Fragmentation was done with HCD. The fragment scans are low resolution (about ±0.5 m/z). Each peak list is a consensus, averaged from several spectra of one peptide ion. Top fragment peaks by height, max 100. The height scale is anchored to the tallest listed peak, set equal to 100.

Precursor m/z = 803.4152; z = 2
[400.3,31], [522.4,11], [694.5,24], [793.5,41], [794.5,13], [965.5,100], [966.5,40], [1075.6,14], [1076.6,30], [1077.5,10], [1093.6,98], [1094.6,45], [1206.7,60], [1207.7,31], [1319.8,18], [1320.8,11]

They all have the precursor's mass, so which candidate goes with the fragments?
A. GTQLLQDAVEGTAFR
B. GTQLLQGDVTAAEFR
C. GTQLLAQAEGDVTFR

Result: B, GTQLLQGDVTAAEFR. Matches (b and y ions) = 5 for A, 8 for B and 6 for C.

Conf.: almost certain
Interpreted peaks: 400.3: b(4); 522.4: y(4); 694.5: y(6); 793.5: y(7); 965.5: y(9); 966.5: y(9) M+1; 1075.6: y(10)-H2O; 1076.6: y(10)-NH3; 1077.5: y(10)-NH3 M+1; 1093.6: y(10); 1094.6: y(10) M+1; 1206.7: y(11); 1207.7: y(11) M+1; 1319.8: y(12); 1320.8: y(12) M+1